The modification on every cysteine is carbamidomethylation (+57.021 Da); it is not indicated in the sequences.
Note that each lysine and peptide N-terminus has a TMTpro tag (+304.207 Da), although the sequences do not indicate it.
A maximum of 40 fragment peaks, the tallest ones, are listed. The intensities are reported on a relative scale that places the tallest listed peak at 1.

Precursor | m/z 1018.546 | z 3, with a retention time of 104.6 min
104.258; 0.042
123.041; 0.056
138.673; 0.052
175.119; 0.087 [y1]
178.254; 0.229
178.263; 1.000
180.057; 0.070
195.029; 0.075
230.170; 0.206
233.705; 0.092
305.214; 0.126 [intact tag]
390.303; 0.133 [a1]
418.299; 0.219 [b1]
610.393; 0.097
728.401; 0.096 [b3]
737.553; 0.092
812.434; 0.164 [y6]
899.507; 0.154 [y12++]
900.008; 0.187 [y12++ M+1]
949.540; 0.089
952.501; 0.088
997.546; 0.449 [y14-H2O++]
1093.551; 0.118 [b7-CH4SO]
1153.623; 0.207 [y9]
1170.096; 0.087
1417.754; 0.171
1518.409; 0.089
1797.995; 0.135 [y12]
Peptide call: LM[+15.9949]YGQEDVPKDVLEYVVFER
ID confidence: 90%
Runners-up: -
PTMs: oxidation on M2 | Chemical formula: C127[13C]14H219N27[15N]4O41S | Calculated mass: 3052.6077 Da | Share of listed intensity explained: 45% | Cleavages seen: 6 of 19 | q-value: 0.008 | Precursor neutral mass: 3052.616 Da | Order taken from the database: M2-Y3, G4-V8, P9-D11, V12-E14, Y15-E19

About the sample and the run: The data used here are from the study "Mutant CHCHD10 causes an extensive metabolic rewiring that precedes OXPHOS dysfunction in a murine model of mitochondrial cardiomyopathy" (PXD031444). The sample material stems from Mus musculus. Conditions of this sample: material: heart. Digestion was done with trypsin. Measured on Orbitrap Fusion Lumos (HCD).